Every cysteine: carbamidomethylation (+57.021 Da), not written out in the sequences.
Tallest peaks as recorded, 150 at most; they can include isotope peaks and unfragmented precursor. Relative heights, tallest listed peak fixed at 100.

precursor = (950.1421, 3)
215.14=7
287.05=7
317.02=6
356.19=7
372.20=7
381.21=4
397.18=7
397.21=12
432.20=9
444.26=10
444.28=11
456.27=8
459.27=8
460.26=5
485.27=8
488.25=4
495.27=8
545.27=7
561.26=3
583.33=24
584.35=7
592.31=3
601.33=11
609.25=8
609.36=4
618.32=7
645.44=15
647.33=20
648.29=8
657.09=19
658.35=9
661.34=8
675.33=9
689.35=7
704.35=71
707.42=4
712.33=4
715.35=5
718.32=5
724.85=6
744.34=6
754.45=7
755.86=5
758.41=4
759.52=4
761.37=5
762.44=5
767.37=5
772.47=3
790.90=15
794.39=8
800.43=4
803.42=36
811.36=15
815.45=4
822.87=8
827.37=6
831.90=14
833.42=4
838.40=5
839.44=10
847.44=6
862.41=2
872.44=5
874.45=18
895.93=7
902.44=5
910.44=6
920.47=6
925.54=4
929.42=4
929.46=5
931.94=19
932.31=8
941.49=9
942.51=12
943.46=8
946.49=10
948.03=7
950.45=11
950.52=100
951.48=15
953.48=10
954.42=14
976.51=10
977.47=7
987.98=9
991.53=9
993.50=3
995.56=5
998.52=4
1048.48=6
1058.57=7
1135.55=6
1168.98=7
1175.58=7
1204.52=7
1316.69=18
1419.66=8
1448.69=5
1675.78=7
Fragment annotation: y4 (459.27); y6 +GM (647.33); y7 +G (704.35); y8 +V (803.42); y9 +A (874.45); y11 +AL (1058.57); b4 (488.25); b5 +I (601.33); b6 +G (658.35); y17-H2O++ (872.44); b5-H2O (583.33); a4 (460.26)
ID: LICTIGPATCGFEQLEALAVGGMNVAR
ID confidence: 90%
Modifications: only the fixed ones
Molecular formula: C122H202N34O38S3
Calculated monoisotopic mass: 2847.4081 Da
Error: -1.3 ppm
Explained intensity: 22%
Residues whose order the peaks leave open: L1-T4, P7-E16, A17-L18, G22-M23, N24-R27

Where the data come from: This one is from Arabidopsis thaliana. Experimental condition: extract: IgG bead affinity purification, in-gel tryptic digest. The enzyme used for digestion was trypsin. Instrument = maXis.